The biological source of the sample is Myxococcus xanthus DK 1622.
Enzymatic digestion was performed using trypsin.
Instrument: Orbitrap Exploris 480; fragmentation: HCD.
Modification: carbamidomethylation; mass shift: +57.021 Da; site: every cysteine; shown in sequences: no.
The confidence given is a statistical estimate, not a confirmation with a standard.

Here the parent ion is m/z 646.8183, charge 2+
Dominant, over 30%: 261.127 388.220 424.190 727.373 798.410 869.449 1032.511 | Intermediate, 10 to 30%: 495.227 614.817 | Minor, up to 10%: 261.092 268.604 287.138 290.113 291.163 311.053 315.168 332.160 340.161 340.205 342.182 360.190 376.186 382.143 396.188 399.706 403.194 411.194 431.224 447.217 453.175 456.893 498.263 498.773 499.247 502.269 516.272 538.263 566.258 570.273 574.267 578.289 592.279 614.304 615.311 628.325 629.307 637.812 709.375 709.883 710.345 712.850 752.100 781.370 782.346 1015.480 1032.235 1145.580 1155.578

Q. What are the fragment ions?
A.
y3 +GSK: 291.163
y4 +P: 388.220
y5 +Q: 516.272
y7 +PN: 727.373
y8 +A: 798.410
y8++: 399.706
y9 +A: 869.449
y10 +Y: 1032.511
y11 +I: 1145.580
b2 +M(+15.99)I: 261.127
b3 +Y: 424.190
b4 +A: 495.227
b5 +A: 566.258
y5-H2O: 498.263
y5-NH3: 499.247
y7-NH3: 710.345
y10-NH3: 1015.480
b3-CH4SO: 360.190
b5-CH4SO: 502.269
p-CH4SO++: 614.817
p-H2O++: 637.812
int. PNQ: 340.161

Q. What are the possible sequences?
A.
1) M(+15.99)IYAAPNQPGSK: confident